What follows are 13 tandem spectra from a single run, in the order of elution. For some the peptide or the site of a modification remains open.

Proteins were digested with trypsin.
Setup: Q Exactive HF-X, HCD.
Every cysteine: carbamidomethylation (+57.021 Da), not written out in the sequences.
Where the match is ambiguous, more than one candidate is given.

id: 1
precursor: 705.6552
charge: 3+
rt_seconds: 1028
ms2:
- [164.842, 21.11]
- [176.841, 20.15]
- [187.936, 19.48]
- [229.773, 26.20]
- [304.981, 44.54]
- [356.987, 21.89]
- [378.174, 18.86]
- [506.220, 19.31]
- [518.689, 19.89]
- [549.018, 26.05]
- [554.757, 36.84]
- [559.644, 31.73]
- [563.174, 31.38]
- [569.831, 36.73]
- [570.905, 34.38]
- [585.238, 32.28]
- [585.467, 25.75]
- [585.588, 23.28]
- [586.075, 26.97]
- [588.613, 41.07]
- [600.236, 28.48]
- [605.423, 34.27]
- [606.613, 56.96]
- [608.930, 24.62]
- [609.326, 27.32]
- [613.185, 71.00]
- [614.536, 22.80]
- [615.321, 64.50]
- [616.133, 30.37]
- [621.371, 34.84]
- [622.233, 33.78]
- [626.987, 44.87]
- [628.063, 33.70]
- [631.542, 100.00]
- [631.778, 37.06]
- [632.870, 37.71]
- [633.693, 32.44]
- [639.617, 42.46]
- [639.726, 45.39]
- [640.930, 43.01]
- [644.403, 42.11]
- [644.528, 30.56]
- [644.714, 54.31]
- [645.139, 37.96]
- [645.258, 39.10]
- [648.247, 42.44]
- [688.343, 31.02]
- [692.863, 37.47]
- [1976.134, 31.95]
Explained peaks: none
Possible identities: not identified

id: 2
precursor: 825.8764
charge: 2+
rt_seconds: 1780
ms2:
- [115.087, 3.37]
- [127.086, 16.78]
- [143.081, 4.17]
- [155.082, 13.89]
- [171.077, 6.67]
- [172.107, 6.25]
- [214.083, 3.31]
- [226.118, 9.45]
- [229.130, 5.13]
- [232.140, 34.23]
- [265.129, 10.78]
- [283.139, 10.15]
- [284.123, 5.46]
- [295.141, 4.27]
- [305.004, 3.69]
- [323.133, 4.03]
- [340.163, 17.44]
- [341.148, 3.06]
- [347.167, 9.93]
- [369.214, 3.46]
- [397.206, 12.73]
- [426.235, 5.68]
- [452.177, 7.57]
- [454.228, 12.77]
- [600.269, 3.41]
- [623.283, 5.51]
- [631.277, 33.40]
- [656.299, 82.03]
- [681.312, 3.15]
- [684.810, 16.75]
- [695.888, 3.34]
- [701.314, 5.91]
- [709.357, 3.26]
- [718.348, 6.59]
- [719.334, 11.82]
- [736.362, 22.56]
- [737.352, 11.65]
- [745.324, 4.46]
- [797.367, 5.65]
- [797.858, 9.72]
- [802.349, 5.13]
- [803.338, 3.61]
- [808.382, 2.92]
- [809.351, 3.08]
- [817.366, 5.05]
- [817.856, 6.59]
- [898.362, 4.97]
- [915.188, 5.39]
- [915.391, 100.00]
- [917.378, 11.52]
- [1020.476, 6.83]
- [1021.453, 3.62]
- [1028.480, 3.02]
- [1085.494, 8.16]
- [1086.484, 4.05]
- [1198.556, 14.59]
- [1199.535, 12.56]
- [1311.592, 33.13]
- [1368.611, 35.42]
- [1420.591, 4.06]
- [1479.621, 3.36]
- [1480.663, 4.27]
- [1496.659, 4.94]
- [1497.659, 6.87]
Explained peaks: none
Possible identities: unidentified

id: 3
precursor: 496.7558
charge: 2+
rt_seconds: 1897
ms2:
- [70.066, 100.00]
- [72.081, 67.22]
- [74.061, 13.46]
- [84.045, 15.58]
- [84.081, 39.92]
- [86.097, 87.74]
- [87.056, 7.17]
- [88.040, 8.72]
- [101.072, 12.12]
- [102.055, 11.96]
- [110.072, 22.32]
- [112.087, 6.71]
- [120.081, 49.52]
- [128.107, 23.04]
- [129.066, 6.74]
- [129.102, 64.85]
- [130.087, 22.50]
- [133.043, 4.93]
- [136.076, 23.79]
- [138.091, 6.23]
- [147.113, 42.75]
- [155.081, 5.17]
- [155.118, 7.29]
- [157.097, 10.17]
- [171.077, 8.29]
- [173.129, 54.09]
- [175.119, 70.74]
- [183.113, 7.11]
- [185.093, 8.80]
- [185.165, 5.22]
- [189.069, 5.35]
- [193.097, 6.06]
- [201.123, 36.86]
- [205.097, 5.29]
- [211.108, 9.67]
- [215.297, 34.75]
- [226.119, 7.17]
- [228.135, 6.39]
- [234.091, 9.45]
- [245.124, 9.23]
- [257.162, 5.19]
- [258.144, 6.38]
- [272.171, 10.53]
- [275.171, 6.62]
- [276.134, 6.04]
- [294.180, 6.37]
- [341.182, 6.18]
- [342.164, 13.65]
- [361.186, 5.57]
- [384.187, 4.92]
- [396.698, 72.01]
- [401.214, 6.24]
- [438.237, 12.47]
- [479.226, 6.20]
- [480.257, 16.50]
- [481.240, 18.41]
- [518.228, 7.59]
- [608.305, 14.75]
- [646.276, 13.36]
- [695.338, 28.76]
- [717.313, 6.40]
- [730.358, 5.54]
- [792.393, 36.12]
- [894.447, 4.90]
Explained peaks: 70.066 is P immonium | 72.081 is V immonium | 74.061 is T immonium | 84.045 is E-18 immonium | 84.081 is K-17 immonium | 101.072 is Q immonium | 102.055 is E immonium | 120.081 is F immonium | 129.102 is y1-18 | 130.087 is y1-17 | 147.113 is y1 | 157.097 is internal-PS-28 | 173.129 is a2 | 183.113 is b2-18 | 185.093 is internal-PS | 201.123 is b2 | 205.097 is internal-GF | 257.162 is y2-18 | 258.144 is y2-17 | 275.171 is y2 | 396.698 is y7^2+ | 518.228 is internal-PSGFE | 608.305 is y5 | 695.338 is y6 | 792.393 is y7
Possible identities:
1. VTPSGFEQK (good, 85%)
Precursor mass error: -0.4 ppm | Explained intensity: 58% | Backbone bonds with an ion: 5 of 8 | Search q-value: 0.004 | Stretches of unproven order: V1-T2, G5-E7

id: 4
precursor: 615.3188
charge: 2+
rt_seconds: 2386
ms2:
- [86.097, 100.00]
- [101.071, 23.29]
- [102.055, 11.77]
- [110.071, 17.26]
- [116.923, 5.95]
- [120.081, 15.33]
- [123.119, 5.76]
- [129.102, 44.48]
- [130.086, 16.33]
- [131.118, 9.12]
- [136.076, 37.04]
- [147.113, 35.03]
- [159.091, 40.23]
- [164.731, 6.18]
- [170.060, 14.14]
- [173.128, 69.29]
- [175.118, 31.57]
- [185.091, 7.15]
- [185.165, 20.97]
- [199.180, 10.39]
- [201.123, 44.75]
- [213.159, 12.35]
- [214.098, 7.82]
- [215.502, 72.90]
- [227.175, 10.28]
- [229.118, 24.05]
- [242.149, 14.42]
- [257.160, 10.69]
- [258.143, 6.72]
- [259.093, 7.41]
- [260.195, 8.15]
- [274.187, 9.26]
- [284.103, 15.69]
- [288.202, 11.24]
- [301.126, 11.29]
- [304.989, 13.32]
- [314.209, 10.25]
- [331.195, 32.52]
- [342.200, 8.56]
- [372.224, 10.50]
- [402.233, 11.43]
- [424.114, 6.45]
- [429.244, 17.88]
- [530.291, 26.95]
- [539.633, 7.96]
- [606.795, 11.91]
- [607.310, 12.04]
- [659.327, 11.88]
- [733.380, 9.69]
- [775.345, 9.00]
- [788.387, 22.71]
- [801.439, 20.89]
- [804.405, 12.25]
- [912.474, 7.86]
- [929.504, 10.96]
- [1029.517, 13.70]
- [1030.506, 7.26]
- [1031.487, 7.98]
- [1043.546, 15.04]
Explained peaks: 86.097 is L/I immonium | 101.071 is Q immonium | 102.055 is E immonium | 129.102 is y1-18 | 130.086 is y1-17 | 147.113 is y1 | 173.128 is a2 | 201.123 is b2 | 314.209 is b3 | 331.195 is y3 | 402.233 is y4 | 530.291 is y6 | 659.327 is y7 | 788.387 is y8 | 1029.517 is y10
Possible identities:
1. SILQEEGAAPSK (good, 85%)
Precursor mass error: -5.6 ppm | Explained intensity: 43% | Backbone bonds with an ion: 8 of 11 | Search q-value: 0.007 | Stretches of unproven order: S1-I2, G7-A8, P10-S11

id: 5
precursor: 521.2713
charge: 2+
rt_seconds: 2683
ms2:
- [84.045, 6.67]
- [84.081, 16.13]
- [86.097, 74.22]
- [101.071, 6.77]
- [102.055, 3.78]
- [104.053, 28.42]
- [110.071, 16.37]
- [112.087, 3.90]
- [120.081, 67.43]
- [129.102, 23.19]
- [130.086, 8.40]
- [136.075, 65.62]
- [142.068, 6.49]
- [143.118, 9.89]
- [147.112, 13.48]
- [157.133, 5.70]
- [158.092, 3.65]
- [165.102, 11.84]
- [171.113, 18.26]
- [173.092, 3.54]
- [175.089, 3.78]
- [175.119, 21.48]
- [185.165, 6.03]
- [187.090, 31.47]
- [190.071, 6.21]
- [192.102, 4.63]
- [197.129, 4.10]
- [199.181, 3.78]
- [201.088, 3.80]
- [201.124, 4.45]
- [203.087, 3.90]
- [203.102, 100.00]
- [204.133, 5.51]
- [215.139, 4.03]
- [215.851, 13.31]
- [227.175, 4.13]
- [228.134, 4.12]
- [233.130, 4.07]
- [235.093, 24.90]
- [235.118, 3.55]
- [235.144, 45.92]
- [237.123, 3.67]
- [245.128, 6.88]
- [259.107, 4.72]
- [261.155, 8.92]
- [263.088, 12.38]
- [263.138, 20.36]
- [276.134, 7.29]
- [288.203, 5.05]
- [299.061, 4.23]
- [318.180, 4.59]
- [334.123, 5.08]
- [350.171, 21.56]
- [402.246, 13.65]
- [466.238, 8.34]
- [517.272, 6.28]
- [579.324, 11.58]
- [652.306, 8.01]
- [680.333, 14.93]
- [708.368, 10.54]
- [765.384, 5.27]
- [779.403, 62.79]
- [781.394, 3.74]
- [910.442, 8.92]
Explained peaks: none
Possible identities: unassigned

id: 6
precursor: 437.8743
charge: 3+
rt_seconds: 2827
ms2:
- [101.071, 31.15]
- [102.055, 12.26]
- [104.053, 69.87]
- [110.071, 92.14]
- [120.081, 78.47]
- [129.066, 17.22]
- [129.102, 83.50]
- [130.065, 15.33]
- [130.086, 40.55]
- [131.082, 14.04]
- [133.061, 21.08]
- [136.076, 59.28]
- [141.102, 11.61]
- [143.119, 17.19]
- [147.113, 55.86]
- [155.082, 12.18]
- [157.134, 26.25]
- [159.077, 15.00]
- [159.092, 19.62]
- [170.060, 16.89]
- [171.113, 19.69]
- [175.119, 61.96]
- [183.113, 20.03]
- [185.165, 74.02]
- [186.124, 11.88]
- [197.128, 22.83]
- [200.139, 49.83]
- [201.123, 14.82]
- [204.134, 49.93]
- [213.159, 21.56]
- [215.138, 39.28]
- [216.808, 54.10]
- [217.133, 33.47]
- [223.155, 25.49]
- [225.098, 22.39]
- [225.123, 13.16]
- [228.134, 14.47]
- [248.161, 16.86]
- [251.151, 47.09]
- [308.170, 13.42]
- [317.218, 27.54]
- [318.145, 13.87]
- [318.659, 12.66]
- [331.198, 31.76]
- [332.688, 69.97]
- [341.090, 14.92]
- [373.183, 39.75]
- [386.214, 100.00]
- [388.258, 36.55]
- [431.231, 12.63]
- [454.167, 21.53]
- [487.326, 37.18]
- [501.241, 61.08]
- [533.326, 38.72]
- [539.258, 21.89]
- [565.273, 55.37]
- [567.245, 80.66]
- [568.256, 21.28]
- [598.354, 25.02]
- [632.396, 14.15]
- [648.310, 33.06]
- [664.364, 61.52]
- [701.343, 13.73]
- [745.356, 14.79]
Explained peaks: none
Possible identities: unidentified

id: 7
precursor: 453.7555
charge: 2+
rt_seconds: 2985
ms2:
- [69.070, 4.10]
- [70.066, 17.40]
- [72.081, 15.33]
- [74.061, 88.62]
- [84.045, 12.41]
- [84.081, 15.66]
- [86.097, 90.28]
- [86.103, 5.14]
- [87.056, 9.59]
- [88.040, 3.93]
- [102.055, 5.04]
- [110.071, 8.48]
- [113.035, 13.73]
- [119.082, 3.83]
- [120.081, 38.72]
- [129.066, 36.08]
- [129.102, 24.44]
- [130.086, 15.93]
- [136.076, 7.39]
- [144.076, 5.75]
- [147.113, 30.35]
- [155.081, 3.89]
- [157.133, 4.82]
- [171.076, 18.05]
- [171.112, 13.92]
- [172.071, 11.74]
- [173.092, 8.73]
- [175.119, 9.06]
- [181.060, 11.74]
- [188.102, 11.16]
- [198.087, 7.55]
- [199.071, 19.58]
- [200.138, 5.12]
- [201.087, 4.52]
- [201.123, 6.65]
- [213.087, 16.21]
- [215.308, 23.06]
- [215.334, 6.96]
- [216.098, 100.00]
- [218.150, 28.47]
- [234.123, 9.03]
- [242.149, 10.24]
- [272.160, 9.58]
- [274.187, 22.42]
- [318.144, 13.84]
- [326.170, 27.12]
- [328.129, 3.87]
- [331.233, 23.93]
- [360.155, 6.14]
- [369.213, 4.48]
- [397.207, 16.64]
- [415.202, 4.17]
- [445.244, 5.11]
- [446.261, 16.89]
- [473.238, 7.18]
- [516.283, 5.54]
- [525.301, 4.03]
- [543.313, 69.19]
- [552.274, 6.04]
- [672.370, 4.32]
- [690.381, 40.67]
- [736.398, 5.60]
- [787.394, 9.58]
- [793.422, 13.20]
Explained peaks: none
Possible identities: unassigned

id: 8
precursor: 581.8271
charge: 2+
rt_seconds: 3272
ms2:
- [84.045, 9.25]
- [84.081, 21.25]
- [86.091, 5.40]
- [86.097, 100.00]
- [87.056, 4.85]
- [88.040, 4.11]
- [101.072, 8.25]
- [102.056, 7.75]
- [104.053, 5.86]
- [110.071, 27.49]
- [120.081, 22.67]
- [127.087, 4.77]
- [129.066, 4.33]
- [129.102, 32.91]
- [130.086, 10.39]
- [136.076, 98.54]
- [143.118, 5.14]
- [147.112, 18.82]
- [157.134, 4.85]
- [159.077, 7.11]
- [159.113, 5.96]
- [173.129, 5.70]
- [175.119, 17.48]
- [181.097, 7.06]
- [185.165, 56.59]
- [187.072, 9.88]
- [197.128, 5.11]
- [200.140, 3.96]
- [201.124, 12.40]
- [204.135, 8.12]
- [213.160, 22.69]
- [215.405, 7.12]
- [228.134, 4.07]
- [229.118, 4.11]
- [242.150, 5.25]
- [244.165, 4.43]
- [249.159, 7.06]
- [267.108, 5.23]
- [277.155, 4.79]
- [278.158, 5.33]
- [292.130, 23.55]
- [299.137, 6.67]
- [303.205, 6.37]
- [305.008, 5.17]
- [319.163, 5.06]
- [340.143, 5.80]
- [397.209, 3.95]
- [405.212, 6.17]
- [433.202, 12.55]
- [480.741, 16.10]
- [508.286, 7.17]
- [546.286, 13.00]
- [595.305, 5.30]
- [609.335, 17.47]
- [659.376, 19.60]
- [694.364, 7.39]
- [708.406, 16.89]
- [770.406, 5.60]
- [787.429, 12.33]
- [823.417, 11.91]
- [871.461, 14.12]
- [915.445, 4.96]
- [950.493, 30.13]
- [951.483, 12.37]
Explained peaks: 84.045 is Q-17 immonium | 84.081 is K-17 immonium | 86.097 is L/I immonium | 87.056 is N immonium | 88.040 is D immonium | 101.072 is Q immonium | 129.102 is y1-18 | 130.086 is y1-17 | 136.076 is Y immonium | 147.112 is y1 | 185.165 is a2 | 200.140 is internal-IN-28 | 213.160 is b2 | 228.134 is internal-IN | 242.150 is internal-QI | 249.159 is internal-IY-28 | 277.155 is internal-IY | 292.130 is internal-YQ | 319.163 is y3 | 405.212 is internal-IYQ | 433.202 is y4 | 546.286 is y5 | 659.376 is y6 | 770.406 is y7-17 | 787.429 is y7 | 950.493 is y8
Possible identities:
1. VIYQIINGDK (firm, 99%)
Precursor mass error: +0.2 ppm | Explained intensity: 62% | Backbone bonds with an ion: 7 of 9 | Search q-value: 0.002 | Stretches of unproven order: V1-I2, G8-D9

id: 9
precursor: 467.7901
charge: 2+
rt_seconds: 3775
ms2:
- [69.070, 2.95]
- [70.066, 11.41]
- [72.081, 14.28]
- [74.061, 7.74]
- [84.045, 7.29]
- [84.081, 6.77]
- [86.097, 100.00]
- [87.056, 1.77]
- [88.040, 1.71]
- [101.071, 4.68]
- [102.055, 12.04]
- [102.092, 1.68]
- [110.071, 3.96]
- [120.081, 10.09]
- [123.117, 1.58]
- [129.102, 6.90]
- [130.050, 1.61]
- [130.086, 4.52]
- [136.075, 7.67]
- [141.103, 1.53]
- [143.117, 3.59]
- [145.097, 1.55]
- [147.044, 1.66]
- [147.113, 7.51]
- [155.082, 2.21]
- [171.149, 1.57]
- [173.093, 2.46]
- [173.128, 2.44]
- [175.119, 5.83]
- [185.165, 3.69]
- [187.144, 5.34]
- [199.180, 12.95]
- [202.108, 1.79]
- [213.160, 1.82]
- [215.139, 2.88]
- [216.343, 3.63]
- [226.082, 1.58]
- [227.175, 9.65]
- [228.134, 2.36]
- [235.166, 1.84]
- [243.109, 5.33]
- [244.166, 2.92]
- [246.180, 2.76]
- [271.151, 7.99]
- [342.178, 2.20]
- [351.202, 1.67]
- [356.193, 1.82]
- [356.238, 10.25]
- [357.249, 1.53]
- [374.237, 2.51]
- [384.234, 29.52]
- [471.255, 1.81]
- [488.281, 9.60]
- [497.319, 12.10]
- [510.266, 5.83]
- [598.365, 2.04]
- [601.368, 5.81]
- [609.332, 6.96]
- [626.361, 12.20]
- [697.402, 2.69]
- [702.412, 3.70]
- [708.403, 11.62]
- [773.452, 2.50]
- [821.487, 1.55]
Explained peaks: 72.081 is V immonium | 74.061 is T immonium | 86.097 is L/I immonium | 120.081 is F immonium | 175.119 is y1 | 185.165 is internal-LV-28 | 199.180 is a2 | 213.160 is internal-LV | 227.175 is b2 | 510.266 is y4 | 609.332 is y5 | 708.403 is y6 | 821.487 is y7
Possible identities:
1. ILVVTSFR (fair, 75%)
Apparently also in the isolation window: RNLIEATLNQVK/3 at m/z 466.94, with 147.113 is y1 | 246.180 is y2 | 271.151 is b2 | 374.237 is y3 | 384.234 is b3 | 488.281 is y4 | 497.319 is b4 | 601.368 is y5 | 626.361 is b5 | 697.402 is b6 | 702.412 is y6 | 773.452 is y7

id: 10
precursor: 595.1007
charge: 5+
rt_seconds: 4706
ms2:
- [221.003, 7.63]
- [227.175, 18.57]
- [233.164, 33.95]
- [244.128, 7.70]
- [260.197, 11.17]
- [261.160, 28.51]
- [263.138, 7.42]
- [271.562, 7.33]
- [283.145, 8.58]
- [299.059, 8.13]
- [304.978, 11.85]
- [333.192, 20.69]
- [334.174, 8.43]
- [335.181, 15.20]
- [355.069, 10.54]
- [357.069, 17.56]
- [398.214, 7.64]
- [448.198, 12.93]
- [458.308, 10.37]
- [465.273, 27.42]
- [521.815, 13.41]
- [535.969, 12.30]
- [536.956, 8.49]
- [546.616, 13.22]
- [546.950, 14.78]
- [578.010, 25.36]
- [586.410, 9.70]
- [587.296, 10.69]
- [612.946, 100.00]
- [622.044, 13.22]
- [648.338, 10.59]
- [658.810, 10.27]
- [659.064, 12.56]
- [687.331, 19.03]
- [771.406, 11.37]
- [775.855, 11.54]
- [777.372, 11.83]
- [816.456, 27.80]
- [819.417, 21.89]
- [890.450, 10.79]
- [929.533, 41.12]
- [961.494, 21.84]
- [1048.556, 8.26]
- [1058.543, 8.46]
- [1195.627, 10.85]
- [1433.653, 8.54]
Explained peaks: 227.175 is b2 | 333.192 is y2 | 546.616 is y14^3+ | 546.950 is y14^3+ iso1 | 648.338 is y5 | 658.810 is b10-18^2+ | 777.372 is y6 | 819.417 is y14^2+ | 890.450 is y7 | 961.494 is y8 | 1195.627 is y10
Possible identities:
1. LIIFHCHEFHPPTFPHALESVEWK (good, 90%)
Precursor mass error: +1.1 ppm | Explained intensity: 22% | Backbone bonds with an ion: 8 of 23 | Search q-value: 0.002 | Stretches of unproven order: I3-H10, P11-F14, P15-H16, S20-E22, W23-K24

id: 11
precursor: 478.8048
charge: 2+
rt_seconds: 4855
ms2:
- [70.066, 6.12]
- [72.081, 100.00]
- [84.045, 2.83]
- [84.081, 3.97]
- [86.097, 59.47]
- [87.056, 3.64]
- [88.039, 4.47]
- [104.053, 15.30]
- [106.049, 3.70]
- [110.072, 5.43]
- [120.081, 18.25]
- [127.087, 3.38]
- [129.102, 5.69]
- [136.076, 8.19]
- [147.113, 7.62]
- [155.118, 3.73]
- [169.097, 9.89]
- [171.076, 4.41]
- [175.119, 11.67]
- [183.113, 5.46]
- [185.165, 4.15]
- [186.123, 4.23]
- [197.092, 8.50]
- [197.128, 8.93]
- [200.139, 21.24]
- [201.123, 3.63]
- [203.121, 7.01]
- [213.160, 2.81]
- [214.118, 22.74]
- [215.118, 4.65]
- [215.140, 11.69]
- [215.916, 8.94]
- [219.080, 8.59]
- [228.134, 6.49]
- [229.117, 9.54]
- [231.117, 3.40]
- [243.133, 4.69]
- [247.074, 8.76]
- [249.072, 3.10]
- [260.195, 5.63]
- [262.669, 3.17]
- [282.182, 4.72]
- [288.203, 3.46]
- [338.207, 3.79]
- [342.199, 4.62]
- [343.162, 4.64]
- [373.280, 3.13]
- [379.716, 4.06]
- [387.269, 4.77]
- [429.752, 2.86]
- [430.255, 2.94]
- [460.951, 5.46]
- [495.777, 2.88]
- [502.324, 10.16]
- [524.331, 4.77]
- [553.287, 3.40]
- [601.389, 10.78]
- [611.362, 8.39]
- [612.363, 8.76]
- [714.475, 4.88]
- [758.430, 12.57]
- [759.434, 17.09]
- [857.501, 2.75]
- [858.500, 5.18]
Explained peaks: 72.081 is V immonium | 84.045 is E-18 immonium | 84.081 is K-17 immonium | 86.097 is L/I immonium | 129.102 is y1-18 | 147.113 is y1 | 215.140 is a2 | 243.133 is b2 | 260.195 is y2 | 338.207 is b3-18 | 342.199 is internal-LVE | 373.280 is y3 | 502.324 is y4 | 601.389 is y5 | 714.475 is y6
Possible identities:
1. EILVEILK (tentative, 45%)
2. EIIVELLK (tentative, 45%)
Leucine and isoleucine cannot be told apart here.

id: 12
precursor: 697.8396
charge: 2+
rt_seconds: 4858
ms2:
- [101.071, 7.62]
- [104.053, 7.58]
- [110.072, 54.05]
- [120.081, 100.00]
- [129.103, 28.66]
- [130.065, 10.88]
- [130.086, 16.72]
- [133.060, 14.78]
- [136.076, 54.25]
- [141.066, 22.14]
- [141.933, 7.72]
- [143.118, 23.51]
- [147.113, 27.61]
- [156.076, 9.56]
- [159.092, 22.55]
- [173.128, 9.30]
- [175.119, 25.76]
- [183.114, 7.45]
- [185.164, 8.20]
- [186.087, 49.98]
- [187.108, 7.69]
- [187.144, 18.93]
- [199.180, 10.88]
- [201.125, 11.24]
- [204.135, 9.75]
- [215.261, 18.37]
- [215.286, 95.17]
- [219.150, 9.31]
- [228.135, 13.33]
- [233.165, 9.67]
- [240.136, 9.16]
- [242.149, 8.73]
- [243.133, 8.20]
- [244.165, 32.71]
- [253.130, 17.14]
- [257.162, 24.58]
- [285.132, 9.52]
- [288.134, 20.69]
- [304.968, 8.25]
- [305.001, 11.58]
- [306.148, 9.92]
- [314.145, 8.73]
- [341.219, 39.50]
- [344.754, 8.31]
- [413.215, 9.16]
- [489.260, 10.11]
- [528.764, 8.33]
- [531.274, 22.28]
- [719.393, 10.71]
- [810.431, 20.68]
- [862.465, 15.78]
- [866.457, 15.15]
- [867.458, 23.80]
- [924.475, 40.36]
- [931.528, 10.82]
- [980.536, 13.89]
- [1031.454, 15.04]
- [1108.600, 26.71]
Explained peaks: 101.071 is a1 | 110.072 is H immonium | 129.103 is y1-18 | 130.086 is y1-17 | 147.113 is y1 | 186.087 is b2 | 244.165 is y2 | 810.431 is y6 | 867.458 is y7 | 924.475 is y8
Possible identities:
1. QGGNGGGGHLRCPK (good, 85%)
Precursor mass error: +1.0 ppm | Explained intensity: 26% | Backbone bonds with an ion: 6 of 13 | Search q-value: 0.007 | Stretches of unproven order: Q1-G2, G3-G6, H9-C12

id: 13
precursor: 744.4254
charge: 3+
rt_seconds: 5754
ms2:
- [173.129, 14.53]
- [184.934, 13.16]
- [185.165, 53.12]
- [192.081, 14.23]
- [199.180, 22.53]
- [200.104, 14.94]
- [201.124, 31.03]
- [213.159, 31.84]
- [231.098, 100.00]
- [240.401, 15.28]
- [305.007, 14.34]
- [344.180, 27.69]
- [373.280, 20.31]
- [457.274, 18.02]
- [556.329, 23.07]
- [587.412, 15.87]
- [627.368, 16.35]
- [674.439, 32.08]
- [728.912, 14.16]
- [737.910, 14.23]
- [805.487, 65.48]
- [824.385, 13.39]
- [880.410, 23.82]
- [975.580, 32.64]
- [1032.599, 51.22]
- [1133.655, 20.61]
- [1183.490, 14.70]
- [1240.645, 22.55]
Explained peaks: 185.165 is a2 | 200.104 is internal-AQ | 213.159 is b2 | 231.098 is internal-TE | 344.180 is internal-LTE | 373.280 is y3 | 556.329 is b5 | 587.412 is y5 | 674.439 is y6 | 805.487 is y7 | 975.580 is y9 | 1032.599 is y10 | 1133.655 is y11
Possible identities:
1. VLTELLAQETTGGIMSTILLK (good, 90%)
Precursor mass error: +2.2 ppm | Explained intensity: 65% | Backbone bonds with an ion: 9 of 20 | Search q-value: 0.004 | Stretches of unproven order: V1-L2, T3-L5, L6-T10, G13-I14, T17-I18, L19-K21